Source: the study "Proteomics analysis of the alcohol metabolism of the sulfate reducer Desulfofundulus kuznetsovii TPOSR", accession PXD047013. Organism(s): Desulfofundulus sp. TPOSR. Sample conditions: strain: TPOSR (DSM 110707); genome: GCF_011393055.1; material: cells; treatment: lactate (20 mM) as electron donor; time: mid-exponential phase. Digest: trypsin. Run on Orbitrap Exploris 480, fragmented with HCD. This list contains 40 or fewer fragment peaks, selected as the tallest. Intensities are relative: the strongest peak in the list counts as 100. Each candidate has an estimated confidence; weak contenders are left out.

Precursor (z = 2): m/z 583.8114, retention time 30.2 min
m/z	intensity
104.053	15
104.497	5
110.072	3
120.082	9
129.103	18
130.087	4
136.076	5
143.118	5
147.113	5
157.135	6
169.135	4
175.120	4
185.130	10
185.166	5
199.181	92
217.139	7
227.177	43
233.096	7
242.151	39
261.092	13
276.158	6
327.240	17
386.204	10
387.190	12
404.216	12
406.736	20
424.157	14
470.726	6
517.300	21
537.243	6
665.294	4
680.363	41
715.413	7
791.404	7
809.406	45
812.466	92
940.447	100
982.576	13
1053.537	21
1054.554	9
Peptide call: LLMEYLQEK
Conf.: very strong
Competing matches: nothing close
Chemical formula: C53H87N11O16S | Monoisotopic mass: 1165.6053 Da | Error: +2.5 ppm | Bonds covered: 8 of 8 | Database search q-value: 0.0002 | Source protein: C_GCAxxG_C_C family probable redox protein (SAMN02745219_02990, A0A1M6KWE7) | Protein positions: 134-142 | Residues whose order the peaks leave open: none
Marked peaks: [(147.11, "y1"), (276.16, "y2"), (404.22, "y3"), (517.30, "y4"), (680.36, "y5"), (809.41, "y6"), (940.45, "y7"), (470.73, "y7 2+"), (1053.54, "y8"), (227.18, "b2"), (129.10, "y1-H2O"), (130.09, "y1-NH3"), (386.20, "y3-H2O"), (387.19, "y3-NH3"), (791.40, "y6-H2O"), (199.18, "a2"), (233.10, "internal-ME-CO"), (242.15, "internal-LQ"), (261.09, "internal-ME"), (424.16, "internal-MEY"), (537.24, "internal-LMEY"), (104.05, "M immonium"), (136.08, "Y immonium")]